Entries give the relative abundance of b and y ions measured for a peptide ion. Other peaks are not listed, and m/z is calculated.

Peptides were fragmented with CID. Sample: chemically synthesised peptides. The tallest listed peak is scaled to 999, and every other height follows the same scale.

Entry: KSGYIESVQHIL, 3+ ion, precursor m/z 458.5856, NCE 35
132.102	20	y(1)
216.134	10	b(2)
245.186	90	y(2)
255.655	30	y(4)^2
275.155	10	b(5)^2
305.190	60	y(5)^2
339.676	210	b(6)^2
348.706	260	y(6)^2
382.245	120	y(3)
383.193	120	b(7)^2
413.227	100	y(7)^2
432.727	170	b(8)^2
436.219	160	b(4)
496.756	120	b(9)^2
510.303	639	y(4)
549.303	220	b(5)
551.301	20	y(9)^2
565.285	80	b(10)^2
609.372	80	y(5)
621.828	999	b(11)^2
623.327	450	y(11)^2
678.346	150	b(6)
696.404	240	y(6)
765.378	60	b(7)
825.446	20	y(7)
864.446	20	b(8)

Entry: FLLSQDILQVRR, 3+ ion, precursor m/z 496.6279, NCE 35
261.160	110	b(2)
374.244	20	b(3)
392.761	20	y(6)^2
514.304	20	y(8)^2
557.820	110	y(9)^2
558.347	90	y(4)
614.362	999	y(10)^2
671.431	50	y(5)

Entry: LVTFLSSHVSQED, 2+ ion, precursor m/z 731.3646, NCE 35
213.160	10	b(2)
263.087	40	y(2)
314.207	10	b(3)
391.146	40	y(3)
443.245	30	b(8)^2
444.688	10	y(8)^2
461.276	40	b(4)
478.178	70	y(4)
492.779	20	b(9)^2
501.230	10	y(9)^2
536.295	30	b(10)^2
574.360	70	b(5)
577.246	50	y(5)
600.325	120	b(11)^2
625.288	70	y(11)^2
661.392	50	b(6)
664.846	999	b(12)^2
674.823	70	y(12)^2
714.305	170	y(6)
801.337	70	y(7)
885.483	80	b(8)
888.369	150	y(8)
984.551	250	b(9)
1001.453	50	y(9)
1071.583	230	b(10)
1148.522	40	y(10)
1199.642	270	b(11)
1249.570	40	y(11)

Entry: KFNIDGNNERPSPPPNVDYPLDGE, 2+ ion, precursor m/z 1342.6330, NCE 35
530.246	90	y(5)
618.325	150	b(5)
675.346	20	b(6)
693.309	190	y(6)
789.389	10	b(7)
903.432	10	b(8)
938.969	30	b(17)^2
996.482	190	b(18)^2
1032.474	40	b(9)
1033.974	20	y(19)^2
1078.014	150	b(19)^2
1118.500	20	y(10)
1126.540	10	b(20)^2
1183.082	80	b(21)^2
1188.576	110	b(10)
1205.051	10	y(22)^2
1215.553	40	y(11)
1240.596	999	b(22)^2
1269.106	40	b(23)^2
1278.585	40	y(23)^2
1312.606	160	y(12)
1372.660	60	b(12)
1469.713	10	b(13)
1496.690	50	y(14)
1566.766	20	b(14)
1652.792	50	y(15)
1777.862	20	b(16)
1876.930	20	b(17)
1895.877	10	y(17)
1991.957	200	b(18)

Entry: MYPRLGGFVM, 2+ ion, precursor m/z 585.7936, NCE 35
249.127	60	y(2)
295.111	250	b(2)
392.164	20	b(3)
396.195	20	y(3)
438.742	689	y(8)^2
453.217	20	y(4)
461.734	80	b(8)^2
510.238	30	y(5)
511.268	509	b(9)^2
520.273	80	y(9)^2
548.265	30	b(4)
623.322	20	y(6)
661.349	40	b(5)
718.370	40	b(6)
775.392	20	b(7)
779.423	20	y(7)
876.476	999	y(8)
922.460	140	b(8)
1021.529	170	b(9)
1039.539	30	y(9)

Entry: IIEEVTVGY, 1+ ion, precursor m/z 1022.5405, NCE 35
485.261	61	b(4)
538.287	163	y(5)
584.329	204	b(5)
667.330	999	y(6)
685.377	224	b(6)
784.445	775	b(7)
796.372	20	y(7)
841.467	265	b(8)